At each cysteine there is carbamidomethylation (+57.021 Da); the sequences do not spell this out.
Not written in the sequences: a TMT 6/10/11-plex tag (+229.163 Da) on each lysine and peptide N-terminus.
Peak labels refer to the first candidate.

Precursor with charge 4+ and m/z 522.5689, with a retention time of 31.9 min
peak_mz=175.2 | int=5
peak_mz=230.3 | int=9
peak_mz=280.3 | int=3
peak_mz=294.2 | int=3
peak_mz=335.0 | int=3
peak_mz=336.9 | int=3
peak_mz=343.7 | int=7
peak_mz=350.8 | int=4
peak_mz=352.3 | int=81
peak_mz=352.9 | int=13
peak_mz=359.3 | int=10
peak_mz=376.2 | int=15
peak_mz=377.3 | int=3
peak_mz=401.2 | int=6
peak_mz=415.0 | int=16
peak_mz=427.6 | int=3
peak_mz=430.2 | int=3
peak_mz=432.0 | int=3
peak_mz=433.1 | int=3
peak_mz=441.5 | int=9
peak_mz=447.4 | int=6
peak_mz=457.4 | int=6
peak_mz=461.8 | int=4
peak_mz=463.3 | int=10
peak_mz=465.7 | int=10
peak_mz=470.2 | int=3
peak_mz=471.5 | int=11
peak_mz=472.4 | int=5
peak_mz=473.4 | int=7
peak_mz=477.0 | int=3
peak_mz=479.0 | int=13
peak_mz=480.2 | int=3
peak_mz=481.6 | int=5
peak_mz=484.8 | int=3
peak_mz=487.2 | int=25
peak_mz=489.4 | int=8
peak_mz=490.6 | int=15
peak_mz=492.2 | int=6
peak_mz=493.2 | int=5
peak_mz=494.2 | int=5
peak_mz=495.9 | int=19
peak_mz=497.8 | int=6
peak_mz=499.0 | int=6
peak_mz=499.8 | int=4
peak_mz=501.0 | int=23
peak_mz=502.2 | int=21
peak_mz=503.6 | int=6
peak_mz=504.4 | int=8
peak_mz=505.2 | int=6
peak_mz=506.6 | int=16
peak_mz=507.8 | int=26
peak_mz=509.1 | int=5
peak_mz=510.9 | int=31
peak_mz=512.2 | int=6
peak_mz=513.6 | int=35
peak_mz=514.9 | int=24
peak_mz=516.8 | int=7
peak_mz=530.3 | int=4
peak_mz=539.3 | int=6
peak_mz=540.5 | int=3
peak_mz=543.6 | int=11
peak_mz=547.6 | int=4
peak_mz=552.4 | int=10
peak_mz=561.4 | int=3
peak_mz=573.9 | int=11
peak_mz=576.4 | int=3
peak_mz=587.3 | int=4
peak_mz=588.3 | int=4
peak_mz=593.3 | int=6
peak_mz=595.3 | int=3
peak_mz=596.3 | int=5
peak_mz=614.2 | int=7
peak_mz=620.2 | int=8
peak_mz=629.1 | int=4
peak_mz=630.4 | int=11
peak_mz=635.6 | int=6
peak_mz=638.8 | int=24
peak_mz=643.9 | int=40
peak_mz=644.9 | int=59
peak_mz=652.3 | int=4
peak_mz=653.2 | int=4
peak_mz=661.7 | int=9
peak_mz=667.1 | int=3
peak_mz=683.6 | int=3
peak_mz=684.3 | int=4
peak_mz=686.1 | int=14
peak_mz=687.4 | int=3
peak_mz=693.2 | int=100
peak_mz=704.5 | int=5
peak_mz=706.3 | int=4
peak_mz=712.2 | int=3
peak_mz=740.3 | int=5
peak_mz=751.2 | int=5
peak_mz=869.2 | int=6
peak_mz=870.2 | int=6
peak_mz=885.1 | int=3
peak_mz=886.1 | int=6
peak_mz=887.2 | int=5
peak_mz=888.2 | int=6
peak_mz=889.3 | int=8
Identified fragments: y1 175.2 | y4^2+ 352.3 | y7^2+ 502.2 | y9^2+ 573.9 | y10^2+ 630.4 | b3^2+ 415.0 | b4^2+ 471.5 | b5^2+ 514.9 | b6^2+ 543.6 | b9^2+ 693.2
Proposed peptide: KLQLSGPSDGNKR (98%)
Mods: only the fixed ones
Formula: C82[13C]12H162N23[15N]3O26
Calculated monoisotopic mass: 2086.2467 Da
Cleavages seen: 6 of 12
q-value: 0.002
Protein: Protein FAM171A2 (FAM171A2, A8MVW0)
Position in protein: 353-365
Observed mass: 2086.246 Da

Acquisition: The sample derives from Homo sapiens. The sample: run type: fraction series; material: hiPSC-derived pancreatic endocrine cells and adult pancreatic islets (mixed in TMT pool); extract: basic pH reversed-phase peptide fraction. Peptides were produced with trypsin as the protease. Peptides were fragmented with CID and the spectra were recorded on Orbitrap Fusion. Fragments were measured at unit resolution, so match them within 0.5 m/z.